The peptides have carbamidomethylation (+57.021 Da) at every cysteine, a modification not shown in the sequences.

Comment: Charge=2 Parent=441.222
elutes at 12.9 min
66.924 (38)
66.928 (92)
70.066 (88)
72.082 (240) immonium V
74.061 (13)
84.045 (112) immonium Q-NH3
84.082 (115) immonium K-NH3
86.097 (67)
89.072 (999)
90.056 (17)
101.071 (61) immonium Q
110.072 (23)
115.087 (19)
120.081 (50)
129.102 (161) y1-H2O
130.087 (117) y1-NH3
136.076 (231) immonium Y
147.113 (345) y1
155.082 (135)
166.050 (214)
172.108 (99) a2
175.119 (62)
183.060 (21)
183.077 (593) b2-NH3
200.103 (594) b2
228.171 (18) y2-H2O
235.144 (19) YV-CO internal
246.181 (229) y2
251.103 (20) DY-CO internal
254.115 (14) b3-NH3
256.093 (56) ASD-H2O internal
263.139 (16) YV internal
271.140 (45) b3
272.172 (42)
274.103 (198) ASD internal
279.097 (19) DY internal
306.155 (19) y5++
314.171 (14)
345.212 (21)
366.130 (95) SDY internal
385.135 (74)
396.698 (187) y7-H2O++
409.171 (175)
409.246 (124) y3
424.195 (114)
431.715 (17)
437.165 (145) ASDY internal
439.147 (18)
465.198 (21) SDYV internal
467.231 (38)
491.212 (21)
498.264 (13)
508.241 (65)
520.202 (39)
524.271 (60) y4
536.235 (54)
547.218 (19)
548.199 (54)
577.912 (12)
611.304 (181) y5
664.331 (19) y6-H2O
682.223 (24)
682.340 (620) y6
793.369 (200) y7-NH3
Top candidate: AQASDYVK
Estimated confidence: 99%
Competing matches: nothing close
PTMs: none | Formula: C38H60N10O14 | Matched intensity: 65% | Backbone bonds with an ion: 6 of 7 | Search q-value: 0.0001 | Measured neutral mass: 880.429 Da

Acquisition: Sample from Myxococcus xanthus DK 1622. Recorded for this sample: strain: DK1622 derivative. Enzyme: trypsin. Instrument | Q Exactive.